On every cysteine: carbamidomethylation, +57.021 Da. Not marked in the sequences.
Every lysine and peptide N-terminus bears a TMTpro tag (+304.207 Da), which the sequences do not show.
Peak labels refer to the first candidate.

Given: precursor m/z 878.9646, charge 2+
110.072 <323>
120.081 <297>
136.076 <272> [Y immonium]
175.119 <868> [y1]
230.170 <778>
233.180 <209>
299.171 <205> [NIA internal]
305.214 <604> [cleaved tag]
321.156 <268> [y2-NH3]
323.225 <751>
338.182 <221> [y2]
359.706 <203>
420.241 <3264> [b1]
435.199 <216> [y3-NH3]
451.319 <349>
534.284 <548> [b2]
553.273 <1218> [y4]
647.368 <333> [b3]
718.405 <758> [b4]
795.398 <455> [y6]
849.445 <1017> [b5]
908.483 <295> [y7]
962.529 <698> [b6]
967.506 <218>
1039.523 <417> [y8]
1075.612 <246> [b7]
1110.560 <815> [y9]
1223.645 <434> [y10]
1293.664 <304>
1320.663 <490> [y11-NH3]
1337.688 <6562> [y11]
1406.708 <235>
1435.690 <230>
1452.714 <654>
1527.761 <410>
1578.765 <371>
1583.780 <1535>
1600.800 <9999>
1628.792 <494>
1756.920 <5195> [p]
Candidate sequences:
1) N[Deamidated]NIAMILETNYR: high, 99%
Chemical formula: C70[13C]7H126N18[15N]2O24S; Explained intensity: 59%; From protein: ATP synthase subunit b (ATP5PB, A0A9F2KV11); Species: Python bivittatus; Precursor neutral mass: 1755.915 Da

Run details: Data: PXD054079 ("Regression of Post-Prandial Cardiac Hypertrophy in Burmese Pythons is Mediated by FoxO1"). Source species: Python bivittatus. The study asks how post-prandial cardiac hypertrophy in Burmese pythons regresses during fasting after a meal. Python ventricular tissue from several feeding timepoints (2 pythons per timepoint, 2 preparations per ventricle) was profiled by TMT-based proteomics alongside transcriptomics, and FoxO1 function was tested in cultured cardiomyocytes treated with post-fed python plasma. The protease used was trypsin. Instrument | Q Exactive HF-X. Fragment peaks have been charge-reduced to 1+ wherever their charge could be determined.